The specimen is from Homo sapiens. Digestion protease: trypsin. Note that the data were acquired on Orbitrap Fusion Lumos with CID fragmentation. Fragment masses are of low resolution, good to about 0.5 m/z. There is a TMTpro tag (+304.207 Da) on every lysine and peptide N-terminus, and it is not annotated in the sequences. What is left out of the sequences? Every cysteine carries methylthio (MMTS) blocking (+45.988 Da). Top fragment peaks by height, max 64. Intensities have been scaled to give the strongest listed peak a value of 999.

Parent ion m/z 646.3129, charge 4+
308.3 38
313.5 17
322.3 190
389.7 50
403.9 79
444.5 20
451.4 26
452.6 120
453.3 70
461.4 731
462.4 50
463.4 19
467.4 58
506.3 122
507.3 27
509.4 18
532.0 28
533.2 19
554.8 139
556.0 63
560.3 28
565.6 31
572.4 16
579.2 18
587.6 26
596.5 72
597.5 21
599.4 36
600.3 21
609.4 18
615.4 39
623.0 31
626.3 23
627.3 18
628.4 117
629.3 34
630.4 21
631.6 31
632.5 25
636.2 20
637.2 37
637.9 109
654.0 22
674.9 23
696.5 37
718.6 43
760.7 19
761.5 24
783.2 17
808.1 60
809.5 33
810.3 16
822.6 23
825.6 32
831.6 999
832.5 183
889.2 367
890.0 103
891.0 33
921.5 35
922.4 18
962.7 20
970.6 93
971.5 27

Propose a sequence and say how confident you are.
SNHYDPEEDEEYYRK - 99%

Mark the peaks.
451.4 [y1]; 654.0 [y7 2+]; 831.6 [y10 2+]; 554.8 [y10 3+]; 889.2 [y11 2+]; 970.6 [y12 2+]; 506.3 [b2]; 322.3 [b3 2+]; 921.5 [b5]; 461.4 [b5 2+]; 696.5 [b9 2+]; 626.3 [b3-NH3]; 615.4 [a3]; 507.3 [b2 M+1]; 922.4 [b5 M+1]

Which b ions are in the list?
b2, b3, b5 and b9.